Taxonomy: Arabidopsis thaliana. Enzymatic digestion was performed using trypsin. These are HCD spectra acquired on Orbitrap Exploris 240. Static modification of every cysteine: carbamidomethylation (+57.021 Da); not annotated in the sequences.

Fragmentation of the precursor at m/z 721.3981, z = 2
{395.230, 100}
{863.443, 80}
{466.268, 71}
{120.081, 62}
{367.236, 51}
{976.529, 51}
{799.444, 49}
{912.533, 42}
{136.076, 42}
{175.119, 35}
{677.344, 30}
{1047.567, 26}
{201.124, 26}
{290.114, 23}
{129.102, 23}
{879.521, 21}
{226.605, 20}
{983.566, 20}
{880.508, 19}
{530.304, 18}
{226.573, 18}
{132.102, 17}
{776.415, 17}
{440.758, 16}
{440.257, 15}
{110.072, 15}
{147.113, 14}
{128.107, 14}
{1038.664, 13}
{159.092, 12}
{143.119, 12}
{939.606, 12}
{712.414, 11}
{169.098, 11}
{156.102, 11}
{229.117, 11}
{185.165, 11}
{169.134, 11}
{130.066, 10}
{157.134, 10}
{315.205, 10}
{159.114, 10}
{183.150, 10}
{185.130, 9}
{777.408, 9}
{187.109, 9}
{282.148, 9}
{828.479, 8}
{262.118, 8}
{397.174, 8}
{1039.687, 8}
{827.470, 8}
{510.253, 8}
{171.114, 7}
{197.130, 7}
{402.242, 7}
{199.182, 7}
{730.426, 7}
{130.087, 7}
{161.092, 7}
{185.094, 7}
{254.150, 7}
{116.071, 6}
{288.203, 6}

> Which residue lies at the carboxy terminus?
Arginine, i.e. R.

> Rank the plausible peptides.
[Gln->pyro-Glu]-QGLLALSVM[Oxidation]QNLR, probability 99%

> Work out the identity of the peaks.
y1 = 175.119, a3 = 254.150, b3 = 282.148, y2 = 288.203, a4 = 367.236, b4 = 395.230, b5 = 466.268, y4 = 530.304, y5 = 677.344, y6-CH4SO = 712.414, y6 = 776.415, y7-CH4SO = 799.444, y7 = 863.443, y8-CH4SO = 912.533, y8 = 976.529, y9-CH4SO = 983.566, y9 = 1047.567

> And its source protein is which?
Serine/threonine-protein kinase STN7, chloroplastic (STN7, Q9S713), residues 455 to 467; number of other genes with the same peptide: 1.

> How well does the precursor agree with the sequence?
The calculated m/z equals 721.3952; accordingly, the error equals +4.0 ppm.